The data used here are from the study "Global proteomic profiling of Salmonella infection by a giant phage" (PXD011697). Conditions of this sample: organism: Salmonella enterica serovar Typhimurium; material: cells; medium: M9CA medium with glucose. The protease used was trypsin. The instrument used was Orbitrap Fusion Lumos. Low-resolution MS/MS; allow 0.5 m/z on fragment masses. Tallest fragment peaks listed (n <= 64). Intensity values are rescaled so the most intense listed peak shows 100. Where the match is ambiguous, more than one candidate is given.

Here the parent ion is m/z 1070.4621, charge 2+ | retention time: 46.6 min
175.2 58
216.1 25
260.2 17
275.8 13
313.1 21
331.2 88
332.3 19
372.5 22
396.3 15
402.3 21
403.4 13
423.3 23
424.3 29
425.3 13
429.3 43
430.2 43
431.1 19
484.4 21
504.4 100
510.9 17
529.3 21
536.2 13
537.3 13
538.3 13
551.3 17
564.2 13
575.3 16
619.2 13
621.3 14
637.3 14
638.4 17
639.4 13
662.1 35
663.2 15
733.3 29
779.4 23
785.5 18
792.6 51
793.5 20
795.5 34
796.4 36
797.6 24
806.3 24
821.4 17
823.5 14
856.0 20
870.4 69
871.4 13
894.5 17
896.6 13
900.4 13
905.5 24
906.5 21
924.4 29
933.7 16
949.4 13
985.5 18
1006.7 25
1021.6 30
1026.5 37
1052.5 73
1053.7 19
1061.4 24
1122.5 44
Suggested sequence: SQDVVC[Carbamidomethyl]VDDHN[Deamidated]HASAPMTR - confident
Mods: carbamidomethylation on C6 and deamidation on N11; Formula: C85H134N28O33S2; Theoretical neutral mass: 2138.9110 Da; Mass error: -0.6 ppm; Cleavages seen: 12 of 18; Measured neutral mass: 2138.910 Da
Marked peaks:
175.2	y1
504.4	y4
575.3	y5
662.1	y6
733.3	y7
870.4	y8
985.5	y9
1122.5	y10
856.0	y15++
905.5	y16++
216.1	b2
331.2	b3
529.3	b5
313.1	b3-H2O
402.3	a4
1061.4	prec-H2O++
663.2	y6 13C
871.4	y8 13C